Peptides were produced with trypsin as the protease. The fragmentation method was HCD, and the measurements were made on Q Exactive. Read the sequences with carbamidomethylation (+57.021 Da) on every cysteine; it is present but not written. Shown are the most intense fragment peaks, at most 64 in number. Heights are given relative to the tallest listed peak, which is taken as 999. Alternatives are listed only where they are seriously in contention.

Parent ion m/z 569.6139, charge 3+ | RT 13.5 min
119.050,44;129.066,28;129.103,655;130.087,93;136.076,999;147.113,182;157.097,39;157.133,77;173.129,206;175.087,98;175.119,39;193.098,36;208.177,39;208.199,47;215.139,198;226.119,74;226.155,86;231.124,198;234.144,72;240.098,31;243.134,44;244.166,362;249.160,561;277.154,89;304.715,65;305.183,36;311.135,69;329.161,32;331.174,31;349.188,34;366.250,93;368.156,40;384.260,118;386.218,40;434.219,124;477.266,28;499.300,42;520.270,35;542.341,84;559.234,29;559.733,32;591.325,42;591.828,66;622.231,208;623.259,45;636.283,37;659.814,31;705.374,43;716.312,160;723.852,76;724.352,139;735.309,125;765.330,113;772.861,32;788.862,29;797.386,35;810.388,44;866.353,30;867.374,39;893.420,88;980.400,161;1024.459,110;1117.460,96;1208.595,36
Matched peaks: 147.11 is y1, 234.14 is y2, 305.18 is y3, 434.22 is y4, 636.28 is y6, 765.33 is y7, 893.42 is y8, 1024.46 is y9, 1208.60 is y11, 797.39 is y14++, 243.13 is b2, 129.10 is y1-H2O, 130.09 is y1-NH3, 659.81 is y12-H2O++, 723.85 is y13-H2O++, 724.35 is y13-NH3++, 788.86 is y14-NH3++, 215.14 is a2
Suggested sequence: LEQQALMKESDEASK (0.99)
Calculated mass: 1705.8193 Da; Mass error: +0.4 ppm; Explained intensity: 30%; Backbone bonds with an ion: 11 of 14; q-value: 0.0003; Neutral mass: 1705.820 Da; Residues whose order the peaks leave open: A5-L6, S10-D11